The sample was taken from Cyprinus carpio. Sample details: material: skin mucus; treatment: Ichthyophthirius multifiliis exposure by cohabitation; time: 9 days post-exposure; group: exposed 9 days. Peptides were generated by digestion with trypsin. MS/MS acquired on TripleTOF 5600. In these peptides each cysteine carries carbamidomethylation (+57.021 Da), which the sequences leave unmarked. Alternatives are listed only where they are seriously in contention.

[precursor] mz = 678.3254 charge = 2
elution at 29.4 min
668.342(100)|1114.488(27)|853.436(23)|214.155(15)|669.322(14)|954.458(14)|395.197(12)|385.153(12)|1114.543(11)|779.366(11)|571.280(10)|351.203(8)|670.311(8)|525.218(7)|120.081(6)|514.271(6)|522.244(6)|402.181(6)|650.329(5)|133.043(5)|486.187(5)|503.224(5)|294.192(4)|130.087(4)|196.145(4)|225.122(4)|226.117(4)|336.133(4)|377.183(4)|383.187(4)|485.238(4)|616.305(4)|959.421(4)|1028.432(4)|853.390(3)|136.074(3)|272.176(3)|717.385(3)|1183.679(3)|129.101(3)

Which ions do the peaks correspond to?
| m/z | ion |
|---|---|
| 668.342 | y6+ |
| 1114.488 | y10+ |
| 853.436 | y8+ |
| 214.155 | a2+ |
| 669.322 | precursor-H2O++ |
| 954.458 | y9+ |
| 385.153 | b3-NH3+ |
| 779.366 | y7-NH3+ |
| 571.280 | y5+ |
| 351.203 | y3+ |
| 120.081 | immonium F |
| 514.271 | y4+ |
| 402.181 | b3+ |
| 133.043 | immonium C(cam) |
| 503.224 | b4+ |
| 130.087 | y1-NH3+ |
| 225.122 | b2-NH3+ |
| 226.117 | int. QP |
| 136.074 | immonium Y |
| 129.101 | y1-H2O+ |

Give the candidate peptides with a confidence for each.
QLCTGQPGYGFK
How sure: very likely, 95%
Runners-up: n/a